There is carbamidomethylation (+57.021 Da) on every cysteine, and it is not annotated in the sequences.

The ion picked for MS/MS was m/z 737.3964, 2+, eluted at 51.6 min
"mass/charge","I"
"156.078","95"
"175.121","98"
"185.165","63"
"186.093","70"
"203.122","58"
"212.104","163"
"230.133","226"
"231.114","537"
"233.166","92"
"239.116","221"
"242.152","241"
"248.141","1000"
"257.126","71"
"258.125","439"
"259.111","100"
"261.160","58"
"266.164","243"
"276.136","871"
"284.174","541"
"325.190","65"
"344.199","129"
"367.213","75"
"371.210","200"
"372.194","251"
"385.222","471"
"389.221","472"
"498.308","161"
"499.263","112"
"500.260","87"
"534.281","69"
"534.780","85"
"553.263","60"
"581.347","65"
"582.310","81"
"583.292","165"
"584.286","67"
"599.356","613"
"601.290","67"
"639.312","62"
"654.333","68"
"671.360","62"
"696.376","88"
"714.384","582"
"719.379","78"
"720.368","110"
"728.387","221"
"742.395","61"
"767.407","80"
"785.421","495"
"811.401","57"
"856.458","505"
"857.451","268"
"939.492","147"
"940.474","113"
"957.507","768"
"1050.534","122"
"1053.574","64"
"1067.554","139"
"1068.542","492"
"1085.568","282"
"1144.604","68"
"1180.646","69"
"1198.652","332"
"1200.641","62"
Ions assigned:
  284.174 y2 +HK
  385.222 y3 +T
  498.308 y4 +I
  599.356 y5 +T
  714.384 y6 +N[Deamidated]
  785.421 y7 +A
  856.458 y8 +A
  957.507 y9 +T
  1085.568 y10 +Q
  1198.652 y11 +I
  276.136 b2 +QF
  389.221 b3 +I
  266.164 y2-H2O
  367.213 y3-H2O
  581.347 y5-H2O
  696.376 y6-H2O
  767.407 y7-H2O
  939.492 y9-H2O
  940.474 y9-NH3
  1067.554 y10-H2O
  1068.542 y10-NH3
  534.281 y10-H2O++
  1180.646 y11-H2O
  258.125 b2-H2O
  259.111 b2-NH3
  371.210 b3-H2O
  372.194 b3-NH3
  671.360 b6-H2O
  742.395 b7-H2O
  248.141 a2
  728.387 precursor-H2O++
  233.166 FI-CO internal
  239.116 TH internal
  242.152 IQ internal
  261.160 FI internal
  534.780 y10-H2O++ iso1
Top hit: QFIQTAAN[Deamidated]TITHK (confidence 0.99)
Modified residues: deamidation on N8
Formula: C65H104N18O21
Precursor mass error: +10.8 ppm
Backbone bonds with an ion: 10 of 12
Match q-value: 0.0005
Observed mass: 1472.778 Da

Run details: Sample origin: Bombyx mori. Recorded for this sample: material: whole animal; time: egg, freshly laid (white); stage: egg. Protein digestion was performed with trypsin. MS/MS on Orbitrap Exploris 480, fragmentation by HCD.